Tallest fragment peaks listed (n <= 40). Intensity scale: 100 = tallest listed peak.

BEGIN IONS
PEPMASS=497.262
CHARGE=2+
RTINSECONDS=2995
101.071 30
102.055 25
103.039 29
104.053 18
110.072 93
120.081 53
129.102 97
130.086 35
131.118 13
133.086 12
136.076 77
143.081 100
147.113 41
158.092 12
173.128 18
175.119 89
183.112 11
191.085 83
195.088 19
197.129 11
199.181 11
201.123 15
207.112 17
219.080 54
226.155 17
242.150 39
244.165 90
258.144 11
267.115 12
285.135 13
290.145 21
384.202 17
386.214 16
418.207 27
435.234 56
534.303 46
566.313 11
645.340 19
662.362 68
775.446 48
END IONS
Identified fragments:
175.119	y1
435.234	y3
534.303	y4
662.362	y5
775.446	y6
219.080	b2
158.092	y1-NH3
418.207	y3-NH3
645.340	y5-NH3
191.085	a2
197.129	internal-VP
242.150	internal-IQ
101.071	immonium Q
104.053	immonium M
136.076	immonium Y
ID: SMIQVPYR
Assignment confidence: very high
Not ruled out: none in contention
Calculated monoisotopic mass: 992.5113 Da
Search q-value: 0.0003
Protein match: Ubiquitin carboxyl-terminal hydrolase 25 (USP25, Q9UHP3)
Protein positions: 585-592
Protein's organism: Homo sapiens
Neutral mass: 992.509 Da
Stretches of unproven order: S1-M2, P6-Y7

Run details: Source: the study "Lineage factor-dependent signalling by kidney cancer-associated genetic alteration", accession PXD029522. Species sampled: Homo sapiens. Recorded for this sample: material: cells; health: clear cell renal cell carcinoma; treatment: anti-HIF2A pull-down. The protease here was trypsin. Spectra were acquired by HCD fragmentation; the instrument was Q Exactive.